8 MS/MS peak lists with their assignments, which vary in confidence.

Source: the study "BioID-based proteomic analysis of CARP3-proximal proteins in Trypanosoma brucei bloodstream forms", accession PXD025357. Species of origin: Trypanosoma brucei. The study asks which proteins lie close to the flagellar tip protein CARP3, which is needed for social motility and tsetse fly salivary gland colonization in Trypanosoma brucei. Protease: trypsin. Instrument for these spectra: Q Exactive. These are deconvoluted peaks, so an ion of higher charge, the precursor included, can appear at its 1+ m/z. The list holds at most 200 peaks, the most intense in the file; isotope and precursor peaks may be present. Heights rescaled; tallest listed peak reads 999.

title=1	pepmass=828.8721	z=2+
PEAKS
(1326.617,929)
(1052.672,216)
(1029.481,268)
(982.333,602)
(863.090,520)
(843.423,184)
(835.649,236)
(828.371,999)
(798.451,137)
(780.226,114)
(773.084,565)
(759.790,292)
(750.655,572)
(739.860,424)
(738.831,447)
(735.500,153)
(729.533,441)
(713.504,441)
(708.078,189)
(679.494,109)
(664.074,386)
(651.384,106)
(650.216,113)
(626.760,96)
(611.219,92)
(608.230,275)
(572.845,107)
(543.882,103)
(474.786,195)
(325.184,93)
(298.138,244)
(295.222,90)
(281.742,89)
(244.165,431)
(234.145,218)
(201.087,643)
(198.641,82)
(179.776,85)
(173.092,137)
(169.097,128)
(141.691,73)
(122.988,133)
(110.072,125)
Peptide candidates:
  AEEPAEGEAAAEGEAPK at M+1, 55%
Annotated peaks:
- 244.165: y2
- 843.423: y9
- 1029.481: y11
- 1326.617: y14
- 201.087: b2
- 173.092: a2
- 828.371: prec^2
- 298.138: internal-EPA

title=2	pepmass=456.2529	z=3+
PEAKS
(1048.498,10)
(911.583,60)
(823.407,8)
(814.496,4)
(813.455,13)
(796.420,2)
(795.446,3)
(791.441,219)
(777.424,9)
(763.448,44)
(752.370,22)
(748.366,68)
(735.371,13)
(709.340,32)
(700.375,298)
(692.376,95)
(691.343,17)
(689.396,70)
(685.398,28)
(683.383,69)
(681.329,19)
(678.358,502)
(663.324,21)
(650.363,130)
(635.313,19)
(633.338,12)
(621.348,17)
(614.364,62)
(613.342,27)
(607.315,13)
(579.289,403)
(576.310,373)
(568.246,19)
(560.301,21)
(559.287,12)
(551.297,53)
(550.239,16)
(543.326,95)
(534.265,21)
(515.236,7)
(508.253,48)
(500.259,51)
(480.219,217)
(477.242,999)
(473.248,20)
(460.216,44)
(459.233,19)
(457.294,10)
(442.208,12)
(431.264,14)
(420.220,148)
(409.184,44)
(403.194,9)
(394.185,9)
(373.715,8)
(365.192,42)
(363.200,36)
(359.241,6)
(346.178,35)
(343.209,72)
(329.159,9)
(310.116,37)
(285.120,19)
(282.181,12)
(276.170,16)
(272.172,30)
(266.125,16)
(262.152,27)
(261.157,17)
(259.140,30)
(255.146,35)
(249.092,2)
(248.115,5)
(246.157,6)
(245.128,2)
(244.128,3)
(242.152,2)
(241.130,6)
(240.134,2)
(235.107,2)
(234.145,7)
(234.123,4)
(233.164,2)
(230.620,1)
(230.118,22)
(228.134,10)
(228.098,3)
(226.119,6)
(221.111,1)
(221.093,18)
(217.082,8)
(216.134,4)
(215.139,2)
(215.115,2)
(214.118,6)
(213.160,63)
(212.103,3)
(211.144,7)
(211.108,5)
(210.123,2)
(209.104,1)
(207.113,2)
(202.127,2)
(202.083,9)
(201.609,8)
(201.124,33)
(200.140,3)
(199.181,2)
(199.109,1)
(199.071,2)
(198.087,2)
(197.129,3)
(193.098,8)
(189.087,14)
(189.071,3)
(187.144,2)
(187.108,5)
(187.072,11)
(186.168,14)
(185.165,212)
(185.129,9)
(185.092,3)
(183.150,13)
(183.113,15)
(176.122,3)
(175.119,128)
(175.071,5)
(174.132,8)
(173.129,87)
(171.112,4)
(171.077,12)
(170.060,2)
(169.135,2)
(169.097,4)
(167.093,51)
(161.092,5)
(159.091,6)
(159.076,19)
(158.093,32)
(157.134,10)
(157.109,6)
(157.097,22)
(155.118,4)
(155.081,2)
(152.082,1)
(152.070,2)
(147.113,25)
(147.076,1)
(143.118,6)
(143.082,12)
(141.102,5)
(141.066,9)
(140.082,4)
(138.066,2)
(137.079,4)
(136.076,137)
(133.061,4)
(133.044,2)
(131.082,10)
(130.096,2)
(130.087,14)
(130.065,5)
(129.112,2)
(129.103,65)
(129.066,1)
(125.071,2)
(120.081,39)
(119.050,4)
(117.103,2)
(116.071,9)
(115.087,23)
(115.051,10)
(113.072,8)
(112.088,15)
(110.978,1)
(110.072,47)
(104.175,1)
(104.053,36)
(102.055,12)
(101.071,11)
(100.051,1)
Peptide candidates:
  [Carbamidomethyl]-AVHDVVLVGGSTR, 55%
  AVH[Carbamidomethyl]DVVLVGGSTR, 20%
Same sequence; the site is what is uncertain.
Annotated peaks for the first candidate:
- 175.119: y1
- 276.170: y2
- 363.200: y3
- 420.220: y4
- 477.242: y5
- 576.310: y6
- 689.396: y7
- 129.066: b1
- 228.134: b2
- 365.192: b3
- 480.219: b4
- 579.289: b5
- 678.358: b6
- 791.441: b7
- 157.109: y1-18
- 158.093: y1-17
- 259.140: y2-17
- 403.194: y4-17
- 201.609: y4-18^2
- 459.233: y5-18
- 460.216: y5-17
- 230.118: y5-18^2
- 559.287: y6-17
- 210.123: b2-18
- 101.071: a1
- 200.140: a2
- 551.297: a5
- 650.363: a6
- 763.448: a7
- 115.051: internal-GG
- 129.103: internal-VG-28
- 157.097: internal-VG
- 161.092: internal-ST-28
- 171.077: internal-ST-18
- 185.165: internal-VL-28
- 189.087: internal-ST
- 202.083: internal-GGS
- 213.160: internal-VL
- 214.118: internal-VGG
- 110.072: imm. H
- 112.088: imm. R-17
- 129.112: imm. R
- 176.122: y1 M+1
- 186.168: internal-VL-28 M+1
- 230.620: y5-18^2 M+1

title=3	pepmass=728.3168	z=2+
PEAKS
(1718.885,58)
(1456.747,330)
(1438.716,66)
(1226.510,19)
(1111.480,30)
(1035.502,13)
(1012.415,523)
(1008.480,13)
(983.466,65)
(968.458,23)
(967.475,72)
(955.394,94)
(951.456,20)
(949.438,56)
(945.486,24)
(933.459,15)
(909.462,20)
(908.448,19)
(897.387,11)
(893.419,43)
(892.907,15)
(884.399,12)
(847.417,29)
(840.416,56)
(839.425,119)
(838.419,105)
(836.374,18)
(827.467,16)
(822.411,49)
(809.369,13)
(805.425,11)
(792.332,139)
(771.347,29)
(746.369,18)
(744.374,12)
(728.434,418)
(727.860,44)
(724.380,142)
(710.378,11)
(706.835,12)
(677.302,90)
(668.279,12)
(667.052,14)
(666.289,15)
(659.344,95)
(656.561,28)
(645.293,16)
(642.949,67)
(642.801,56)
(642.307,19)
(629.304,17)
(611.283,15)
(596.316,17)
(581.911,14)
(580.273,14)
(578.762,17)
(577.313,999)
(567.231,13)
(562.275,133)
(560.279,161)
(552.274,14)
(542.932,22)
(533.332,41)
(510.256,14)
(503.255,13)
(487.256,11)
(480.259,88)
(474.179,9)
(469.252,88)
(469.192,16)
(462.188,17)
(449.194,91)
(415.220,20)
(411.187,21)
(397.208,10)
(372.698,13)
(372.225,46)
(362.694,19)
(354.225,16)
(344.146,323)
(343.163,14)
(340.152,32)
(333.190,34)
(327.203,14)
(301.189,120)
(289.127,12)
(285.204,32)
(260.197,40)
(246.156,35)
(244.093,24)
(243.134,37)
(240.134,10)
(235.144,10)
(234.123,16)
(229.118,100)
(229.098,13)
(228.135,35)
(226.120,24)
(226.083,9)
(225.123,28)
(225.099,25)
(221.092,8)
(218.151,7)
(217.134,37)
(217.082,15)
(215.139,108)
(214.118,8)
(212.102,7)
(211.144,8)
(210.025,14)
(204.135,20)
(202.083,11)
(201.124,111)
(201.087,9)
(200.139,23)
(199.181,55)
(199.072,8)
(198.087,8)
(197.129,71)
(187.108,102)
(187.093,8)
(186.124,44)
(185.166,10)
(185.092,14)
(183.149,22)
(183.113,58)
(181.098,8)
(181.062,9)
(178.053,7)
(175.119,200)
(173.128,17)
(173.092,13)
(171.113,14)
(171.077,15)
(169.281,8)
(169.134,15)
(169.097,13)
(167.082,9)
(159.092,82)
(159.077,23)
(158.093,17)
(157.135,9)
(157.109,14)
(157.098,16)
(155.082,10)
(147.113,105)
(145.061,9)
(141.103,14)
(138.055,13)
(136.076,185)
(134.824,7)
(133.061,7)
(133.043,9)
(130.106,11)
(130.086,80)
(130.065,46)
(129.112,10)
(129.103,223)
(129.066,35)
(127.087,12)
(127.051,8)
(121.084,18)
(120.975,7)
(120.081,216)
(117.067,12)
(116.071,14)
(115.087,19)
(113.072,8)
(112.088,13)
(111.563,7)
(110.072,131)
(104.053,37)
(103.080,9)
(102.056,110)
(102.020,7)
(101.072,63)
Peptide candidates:
  LDDVGYDDIGGC[Carbamidomethyl]R at M+1, 99%
Share of listed intensity explained: 25%; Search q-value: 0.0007
Annotated peaks:
- 175.119: y1
- 449.194: y4
- 562.275: y5
- 677.302: y6
- 792.332: y7
- 955.394: y8
- 1012.415: y9
- 1111.480: y10
- 1226.510: y11
- 229.118: b2
- 344.146: b3
- 157.109: y1-18
- 158.093: y1-17
- 469.192: y8-18^2
- 645.293: b6-18
- 201.124: a2
- 228.135: internal-IGG
- 343.163: internal-DIGG
- 112.088: imm. R-17
- 129.112: imm. R
- 133.043: imm. C(cam)
- 136.076: imm. Y

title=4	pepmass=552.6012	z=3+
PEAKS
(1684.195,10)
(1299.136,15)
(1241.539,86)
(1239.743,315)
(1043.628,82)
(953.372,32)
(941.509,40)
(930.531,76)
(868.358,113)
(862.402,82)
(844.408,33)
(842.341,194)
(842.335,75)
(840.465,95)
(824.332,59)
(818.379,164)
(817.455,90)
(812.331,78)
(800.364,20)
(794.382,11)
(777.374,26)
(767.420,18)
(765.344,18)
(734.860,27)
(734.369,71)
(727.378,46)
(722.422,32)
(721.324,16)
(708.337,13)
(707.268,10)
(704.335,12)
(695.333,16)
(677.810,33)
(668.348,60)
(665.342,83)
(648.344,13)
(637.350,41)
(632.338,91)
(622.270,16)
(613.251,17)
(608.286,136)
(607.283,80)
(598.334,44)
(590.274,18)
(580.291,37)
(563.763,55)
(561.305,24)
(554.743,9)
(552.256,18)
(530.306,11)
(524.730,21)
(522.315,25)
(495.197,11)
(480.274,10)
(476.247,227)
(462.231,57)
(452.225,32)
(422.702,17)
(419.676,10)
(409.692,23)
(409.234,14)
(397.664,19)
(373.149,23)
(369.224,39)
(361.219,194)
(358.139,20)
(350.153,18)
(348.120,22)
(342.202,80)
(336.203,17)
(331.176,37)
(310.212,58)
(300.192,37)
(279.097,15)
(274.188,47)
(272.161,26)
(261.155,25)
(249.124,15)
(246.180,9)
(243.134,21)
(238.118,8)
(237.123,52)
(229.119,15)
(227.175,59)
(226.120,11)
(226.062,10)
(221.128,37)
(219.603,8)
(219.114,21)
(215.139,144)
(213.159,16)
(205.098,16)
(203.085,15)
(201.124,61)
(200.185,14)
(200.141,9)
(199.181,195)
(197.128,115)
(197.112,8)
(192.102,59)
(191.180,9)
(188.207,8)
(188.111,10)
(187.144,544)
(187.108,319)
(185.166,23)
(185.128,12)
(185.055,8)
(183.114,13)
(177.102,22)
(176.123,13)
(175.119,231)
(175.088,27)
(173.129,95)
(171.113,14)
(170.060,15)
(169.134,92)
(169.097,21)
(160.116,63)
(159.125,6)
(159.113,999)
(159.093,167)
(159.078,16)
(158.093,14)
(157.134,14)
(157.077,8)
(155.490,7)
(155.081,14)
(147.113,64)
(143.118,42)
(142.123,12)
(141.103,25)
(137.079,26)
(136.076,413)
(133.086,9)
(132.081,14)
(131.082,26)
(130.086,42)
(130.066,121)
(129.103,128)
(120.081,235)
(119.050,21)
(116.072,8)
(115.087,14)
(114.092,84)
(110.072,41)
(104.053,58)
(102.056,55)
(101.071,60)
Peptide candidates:
  SVLIDLEPGTMDSVR, carrying an aluminium ion in place of three protons (+23.958 Da) at an undetermined site, 90%
Annotated peaks:
- 175.119: y1
- 274.188: y2
- 361.219: y3
- 476.247: y4
- 607.283: y5
- 708.337: y6
- 862.402: y8
- 622.270: y11^2
- 187.108: b2
- 300.192: b3
- 665.342: b6
- 794.382: b7
- 158.093: y1-17
- 844.408: y8-18
- 422.702: y8-18^2
- 613.251: y11-18^2
- 169.097: b2-18
- 159.113: a2
- 637.350: a6
- 348.120: internal-TMD
- 102.056: imm. E
- 104.053: imm. M
- 160.116: a2 M+1
- 176.123: y1 M+1
- 188.111: b2 M+1

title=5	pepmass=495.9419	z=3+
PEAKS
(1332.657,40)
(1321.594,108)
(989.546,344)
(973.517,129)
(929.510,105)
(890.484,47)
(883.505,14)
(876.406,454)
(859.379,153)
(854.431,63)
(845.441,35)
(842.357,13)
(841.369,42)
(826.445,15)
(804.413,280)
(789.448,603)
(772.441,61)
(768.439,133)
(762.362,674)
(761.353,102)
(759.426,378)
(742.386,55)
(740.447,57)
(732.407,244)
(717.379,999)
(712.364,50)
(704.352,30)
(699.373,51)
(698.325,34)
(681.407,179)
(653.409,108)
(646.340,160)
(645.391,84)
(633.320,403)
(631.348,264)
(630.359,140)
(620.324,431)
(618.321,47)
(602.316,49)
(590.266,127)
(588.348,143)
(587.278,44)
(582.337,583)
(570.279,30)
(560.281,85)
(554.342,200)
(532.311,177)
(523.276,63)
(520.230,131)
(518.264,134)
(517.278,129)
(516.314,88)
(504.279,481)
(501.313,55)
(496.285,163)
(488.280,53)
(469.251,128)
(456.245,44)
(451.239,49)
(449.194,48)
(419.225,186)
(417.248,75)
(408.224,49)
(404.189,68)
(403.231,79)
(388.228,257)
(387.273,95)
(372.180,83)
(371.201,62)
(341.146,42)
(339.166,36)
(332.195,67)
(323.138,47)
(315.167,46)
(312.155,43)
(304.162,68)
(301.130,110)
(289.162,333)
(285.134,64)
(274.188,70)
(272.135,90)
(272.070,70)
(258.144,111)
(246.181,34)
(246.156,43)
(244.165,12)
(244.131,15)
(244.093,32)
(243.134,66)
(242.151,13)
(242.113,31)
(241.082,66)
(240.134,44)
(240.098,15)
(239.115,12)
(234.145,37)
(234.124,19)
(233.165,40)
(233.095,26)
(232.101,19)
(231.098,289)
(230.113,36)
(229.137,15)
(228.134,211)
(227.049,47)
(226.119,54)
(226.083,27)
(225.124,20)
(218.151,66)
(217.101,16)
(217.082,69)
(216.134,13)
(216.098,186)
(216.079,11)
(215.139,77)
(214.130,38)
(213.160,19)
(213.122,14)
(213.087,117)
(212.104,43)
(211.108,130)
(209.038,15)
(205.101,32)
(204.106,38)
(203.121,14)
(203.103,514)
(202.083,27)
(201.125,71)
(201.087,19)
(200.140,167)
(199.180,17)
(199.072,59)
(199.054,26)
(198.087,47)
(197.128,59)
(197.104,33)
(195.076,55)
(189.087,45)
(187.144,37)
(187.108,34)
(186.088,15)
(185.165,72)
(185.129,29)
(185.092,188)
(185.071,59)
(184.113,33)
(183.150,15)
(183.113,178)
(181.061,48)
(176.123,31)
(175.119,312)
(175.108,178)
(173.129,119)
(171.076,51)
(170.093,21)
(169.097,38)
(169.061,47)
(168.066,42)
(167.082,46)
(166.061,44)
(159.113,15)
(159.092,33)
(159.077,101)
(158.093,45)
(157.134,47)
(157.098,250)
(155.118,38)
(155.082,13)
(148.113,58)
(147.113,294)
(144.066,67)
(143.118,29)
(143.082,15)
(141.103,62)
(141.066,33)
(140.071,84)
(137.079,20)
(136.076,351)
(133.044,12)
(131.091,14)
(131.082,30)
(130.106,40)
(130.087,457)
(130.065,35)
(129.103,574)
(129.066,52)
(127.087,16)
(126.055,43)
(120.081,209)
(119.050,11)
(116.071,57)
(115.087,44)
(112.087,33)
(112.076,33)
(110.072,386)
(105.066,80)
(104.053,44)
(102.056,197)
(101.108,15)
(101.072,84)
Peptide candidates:
  GRPASLVSPPSTTSK at M+1, 99%
Share of listed intensity explained: 23%; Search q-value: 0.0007
Annotated peaks:
- 147.113: y1
- 234.145: y2
- 523.276: y5
- 620.324: y6
- 717.379: y7
- 804.413: y8
- 214.130: b2
- 469.251: b5
- 582.337: b6
- 681.407: b7
- 768.439: b8
- 129.103: y1-18
- 130.087: y1-17
- 216.134: y2-18
- 602.316: y6-18
- 699.373: y7-18
- 197.104: b2-17
- 451.239: b5-18
- 554.342: a6
- 653.409: a7
- 740.447: a8
- 101.108: imm. K
- 112.087: imm. R-17
- 130.106: y1-18 M+1
- 131.091: y1-17 M+1

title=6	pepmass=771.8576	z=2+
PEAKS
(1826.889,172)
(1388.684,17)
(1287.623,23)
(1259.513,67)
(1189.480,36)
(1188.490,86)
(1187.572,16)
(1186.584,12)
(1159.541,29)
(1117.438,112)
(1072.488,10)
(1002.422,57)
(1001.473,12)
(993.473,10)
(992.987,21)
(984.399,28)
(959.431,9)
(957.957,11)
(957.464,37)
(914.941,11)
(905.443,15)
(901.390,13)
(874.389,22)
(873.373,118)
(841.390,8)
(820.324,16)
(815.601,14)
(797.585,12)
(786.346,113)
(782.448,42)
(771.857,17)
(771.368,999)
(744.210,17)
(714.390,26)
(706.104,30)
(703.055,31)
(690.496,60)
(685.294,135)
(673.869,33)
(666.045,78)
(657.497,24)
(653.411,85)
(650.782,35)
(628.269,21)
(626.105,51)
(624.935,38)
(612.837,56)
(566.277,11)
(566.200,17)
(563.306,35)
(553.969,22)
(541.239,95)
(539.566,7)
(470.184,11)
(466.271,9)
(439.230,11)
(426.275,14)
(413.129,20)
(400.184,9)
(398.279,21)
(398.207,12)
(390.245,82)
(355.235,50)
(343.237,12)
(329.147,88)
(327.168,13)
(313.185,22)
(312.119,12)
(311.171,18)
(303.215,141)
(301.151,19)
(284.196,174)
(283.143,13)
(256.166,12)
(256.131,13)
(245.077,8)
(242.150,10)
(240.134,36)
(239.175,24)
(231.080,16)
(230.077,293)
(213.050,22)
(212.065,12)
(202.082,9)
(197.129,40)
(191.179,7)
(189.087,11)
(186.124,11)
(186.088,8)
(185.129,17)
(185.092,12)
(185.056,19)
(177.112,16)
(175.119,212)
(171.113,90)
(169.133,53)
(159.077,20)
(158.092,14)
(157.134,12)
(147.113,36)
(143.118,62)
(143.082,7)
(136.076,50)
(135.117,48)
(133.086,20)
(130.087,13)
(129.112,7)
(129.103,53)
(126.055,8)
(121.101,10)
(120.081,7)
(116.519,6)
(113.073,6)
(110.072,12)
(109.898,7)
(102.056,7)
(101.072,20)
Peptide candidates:
  GLLAADESTGSC[Trioxidation]SKR, 90%
Mass error: +1.0 ppm; Share of listed intensity explained: 35%; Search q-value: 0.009
Annotated peaks:
- 175.119: y1
- 303.215: y2
- 390.245: y3
- 541.239: y4
- 628.269: y5
- 685.294: y6
- 786.346: y7
- 873.373: y8
- 1002.422: y9
- 1117.438: y10
- 1188.490: y11
- 1259.513: y12
- 171.113: b2
- 284.196: b3
- 355.235: b4
- 426.275: b5
- 158.092: y1-17
- 984.399: y9-18
- 143.118: a2
- 398.279: a5
- 771.857: prec^2
- 143.082: internal-AA
- 157.134: internal-LA-28
- 159.077: internal-TG
- 185.129: internal-LA
- 189.087: internal-ST
- 245.077: internal-DE
- 256.166: internal-LAA
- 102.056: imm. E

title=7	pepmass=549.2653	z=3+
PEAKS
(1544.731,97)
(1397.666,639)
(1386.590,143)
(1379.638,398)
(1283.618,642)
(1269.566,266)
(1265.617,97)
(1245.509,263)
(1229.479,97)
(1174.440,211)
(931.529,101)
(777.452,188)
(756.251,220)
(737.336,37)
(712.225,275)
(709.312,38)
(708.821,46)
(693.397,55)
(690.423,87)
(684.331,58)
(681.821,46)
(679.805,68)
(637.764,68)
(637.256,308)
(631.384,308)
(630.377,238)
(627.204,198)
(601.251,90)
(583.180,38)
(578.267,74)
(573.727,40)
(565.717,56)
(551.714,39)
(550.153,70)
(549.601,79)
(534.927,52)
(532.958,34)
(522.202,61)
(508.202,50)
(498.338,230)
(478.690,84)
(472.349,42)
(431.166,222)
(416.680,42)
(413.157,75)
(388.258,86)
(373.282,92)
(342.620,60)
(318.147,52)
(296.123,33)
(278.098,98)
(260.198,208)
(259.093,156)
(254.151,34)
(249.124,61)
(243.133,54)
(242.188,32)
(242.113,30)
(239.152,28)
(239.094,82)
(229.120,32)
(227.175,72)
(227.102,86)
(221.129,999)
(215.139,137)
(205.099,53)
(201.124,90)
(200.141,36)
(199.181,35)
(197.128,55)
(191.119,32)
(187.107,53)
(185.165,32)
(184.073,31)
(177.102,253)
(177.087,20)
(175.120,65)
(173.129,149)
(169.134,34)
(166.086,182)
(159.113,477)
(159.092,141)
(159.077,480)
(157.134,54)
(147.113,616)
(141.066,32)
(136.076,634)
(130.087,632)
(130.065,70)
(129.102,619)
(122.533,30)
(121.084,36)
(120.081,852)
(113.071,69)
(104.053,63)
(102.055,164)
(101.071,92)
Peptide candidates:
  TFNPEEISSMVLLK, carrying a calcium ion in place of two protons (+37.947 Da) at an undetermined site, 90%
Annotated peaks:
- 147.113: y1
- 260.198: y2
- 373.282: y3
- 472.349: y4
- 690.423: y6
- 777.452: y7
- 1283.618: y11
- 1397.666: y12
- 1544.731: y13
- 249.124: b2
- 627.204: b5
- 756.251: b6
- 1174.440: b10
- 1386.590: b12
- 129.102: y1-18
- 130.087: y1-17
- 242.188: y2-18
- 1265.617: y11-18
- 221.129: a2
- 173.129: internal-IS-28
- 199.181: internal-LL-28
- 201.124: internal-IS
- 215.139: internal-EI-28
- 227.175: internal-LL
- 243.133: internal-EI
- 318.147: internal-SMV
- 102.055: imm. E
- 104.053: imm. M
- 120.081: imm. F
- 121.084: imm. F M+1

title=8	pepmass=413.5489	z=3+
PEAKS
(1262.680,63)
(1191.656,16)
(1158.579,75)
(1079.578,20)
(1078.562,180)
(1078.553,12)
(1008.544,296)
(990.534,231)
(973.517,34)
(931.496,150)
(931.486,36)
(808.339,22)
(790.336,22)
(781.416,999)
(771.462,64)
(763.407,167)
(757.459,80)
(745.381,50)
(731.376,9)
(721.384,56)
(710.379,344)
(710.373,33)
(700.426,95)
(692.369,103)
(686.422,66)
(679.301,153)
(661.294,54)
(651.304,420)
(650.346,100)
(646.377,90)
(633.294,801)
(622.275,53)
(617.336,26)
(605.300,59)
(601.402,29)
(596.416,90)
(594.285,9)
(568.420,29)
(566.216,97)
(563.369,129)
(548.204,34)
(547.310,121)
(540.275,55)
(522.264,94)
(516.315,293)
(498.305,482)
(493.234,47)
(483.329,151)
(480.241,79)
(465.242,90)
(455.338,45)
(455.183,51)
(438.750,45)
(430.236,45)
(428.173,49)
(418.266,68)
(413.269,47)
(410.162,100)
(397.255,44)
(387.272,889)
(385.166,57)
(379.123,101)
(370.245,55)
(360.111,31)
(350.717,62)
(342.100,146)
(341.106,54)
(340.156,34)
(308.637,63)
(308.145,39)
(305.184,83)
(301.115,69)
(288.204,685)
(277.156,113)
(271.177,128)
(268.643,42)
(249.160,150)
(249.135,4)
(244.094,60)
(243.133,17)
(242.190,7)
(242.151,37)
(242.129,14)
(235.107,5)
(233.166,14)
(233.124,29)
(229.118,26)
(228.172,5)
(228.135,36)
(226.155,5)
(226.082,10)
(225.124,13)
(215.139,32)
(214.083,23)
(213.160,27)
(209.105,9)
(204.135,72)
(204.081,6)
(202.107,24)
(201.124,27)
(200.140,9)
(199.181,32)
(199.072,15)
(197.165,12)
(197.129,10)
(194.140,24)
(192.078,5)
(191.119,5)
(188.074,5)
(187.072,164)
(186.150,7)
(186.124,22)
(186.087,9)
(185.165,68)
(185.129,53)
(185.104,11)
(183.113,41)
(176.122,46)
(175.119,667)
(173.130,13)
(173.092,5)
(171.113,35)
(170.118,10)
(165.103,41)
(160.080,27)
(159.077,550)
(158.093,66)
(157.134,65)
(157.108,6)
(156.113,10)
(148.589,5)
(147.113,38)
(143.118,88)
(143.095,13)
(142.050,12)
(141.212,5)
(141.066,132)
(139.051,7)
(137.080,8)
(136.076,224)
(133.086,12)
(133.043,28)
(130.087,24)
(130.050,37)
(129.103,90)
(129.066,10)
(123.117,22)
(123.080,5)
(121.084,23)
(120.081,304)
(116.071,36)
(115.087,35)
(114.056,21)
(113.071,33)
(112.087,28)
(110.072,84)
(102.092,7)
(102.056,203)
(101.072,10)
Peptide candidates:
  DAGTIAGLEVLR plus an aluminium ion in place of three protons (+23.958 Da), site not determined, 90%
Annotated peaks:
- 175.119: y1
- 288.204: y2
- 387.272: y3
- 194.140: y3^2
- 540.275: y4
- 710.379: y6
- 781.416: y7
- 187.072: b2
- 244.094: b3
- 157.108: y1-18
- 158.093: y1-17
- 271.177: y2-17
- 370.245: y3-17
- 522.264: y4-18
- 692.369: y6-18
- 763.407: y7-18
- 438.750: y8-18^2
- 226.082: b3-18
- 159.077: a2
- 242.151: internal-IAG
- 112.087: imm. R-17
- 160.080: a2 M+1
- 176.122: y1 M+1
- 188.074: b2 M+1